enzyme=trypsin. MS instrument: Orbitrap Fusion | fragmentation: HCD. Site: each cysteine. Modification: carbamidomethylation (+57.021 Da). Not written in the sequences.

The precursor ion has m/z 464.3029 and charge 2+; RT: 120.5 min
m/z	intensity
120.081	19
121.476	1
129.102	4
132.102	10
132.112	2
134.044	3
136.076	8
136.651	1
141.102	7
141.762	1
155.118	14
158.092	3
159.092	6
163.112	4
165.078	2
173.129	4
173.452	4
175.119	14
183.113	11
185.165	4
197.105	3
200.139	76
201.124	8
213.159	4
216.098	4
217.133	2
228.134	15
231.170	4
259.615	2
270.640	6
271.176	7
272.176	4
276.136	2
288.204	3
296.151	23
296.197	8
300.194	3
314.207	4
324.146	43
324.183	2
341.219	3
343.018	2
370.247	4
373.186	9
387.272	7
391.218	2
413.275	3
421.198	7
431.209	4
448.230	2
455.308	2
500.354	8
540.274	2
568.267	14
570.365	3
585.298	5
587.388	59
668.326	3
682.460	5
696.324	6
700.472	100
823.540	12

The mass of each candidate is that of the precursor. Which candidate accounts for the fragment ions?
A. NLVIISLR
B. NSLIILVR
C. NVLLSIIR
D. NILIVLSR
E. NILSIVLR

(E)

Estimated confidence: 99%
Annotated peaks: y1 (175.119), y2 (288.204), y3 (387.272), y4 (500.354), y5 (587.388), y6 (700.472), b2 (228.134), b3 (341.219), y1-17 (158.092), y2-17 (271.176), y3-17 (370.247), y5-17 (570.365), y6-18 (682.460), a2 (200.139), LS-28 internal (173.129), LS-18 internal (183.113), IV-28 internal (185.165), LS internal (201.124), IV internal (213.159), ILS-18 internal (296.197), SIV internal (300.194), ILS internal (314.207), LSIV internal (413.275)